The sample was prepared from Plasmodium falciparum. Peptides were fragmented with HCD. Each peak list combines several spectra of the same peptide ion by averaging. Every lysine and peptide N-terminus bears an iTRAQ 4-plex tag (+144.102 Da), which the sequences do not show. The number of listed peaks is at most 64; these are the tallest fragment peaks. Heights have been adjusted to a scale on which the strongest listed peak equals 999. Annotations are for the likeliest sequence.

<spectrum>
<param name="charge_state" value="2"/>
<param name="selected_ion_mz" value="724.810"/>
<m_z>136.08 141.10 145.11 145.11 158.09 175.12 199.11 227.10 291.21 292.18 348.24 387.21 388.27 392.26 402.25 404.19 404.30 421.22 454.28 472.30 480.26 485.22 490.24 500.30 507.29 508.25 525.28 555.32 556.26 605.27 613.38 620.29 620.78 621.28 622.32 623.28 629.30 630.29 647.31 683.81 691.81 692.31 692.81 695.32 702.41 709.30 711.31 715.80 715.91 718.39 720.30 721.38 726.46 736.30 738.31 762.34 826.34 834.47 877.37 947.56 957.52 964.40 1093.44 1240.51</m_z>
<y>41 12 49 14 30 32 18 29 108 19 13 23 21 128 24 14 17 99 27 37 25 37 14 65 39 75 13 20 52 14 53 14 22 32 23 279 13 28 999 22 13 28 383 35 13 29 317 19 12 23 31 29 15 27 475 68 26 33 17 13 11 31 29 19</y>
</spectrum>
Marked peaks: {"y1 +R": 175.12, "y3 +YM[Oxidation]": 485.22, "y5 +PE": 711.31, "y6 +D": 826.34, "b1 +F": 292.18, "b3 +SE": 508.25, "b4 +D": 623.28, "b5 +D": 738.31, "b7 +PE": 964.40, "y1-NH3": 158.09, "y3-CH4SO": 421.22, "y5-CH4SO": 647.31, "y6-CH4SO": 762.34, "y7-CH4SO": 877.37, "y9-CH4SO": 1093.44, "b3-H2O": 490.24, "b4-H2O": 605.27, "b5-H2O": 720.30, "a3": 480.26, "prec-CH4SO²⁺": 692.81, "prec-H2O²⁺": 715.80, "Y immonium": 136.08, "intact tag": 145.11}
Best candidate: FSEDDPEYM[Oxidation]R (confidence 98%)
Modified residues: oxidation on M9 | Calculated monoisotopic mass: 1447.6047 Da | Intensity explained: 72% | Backbone bonds with an ion: 6 of 9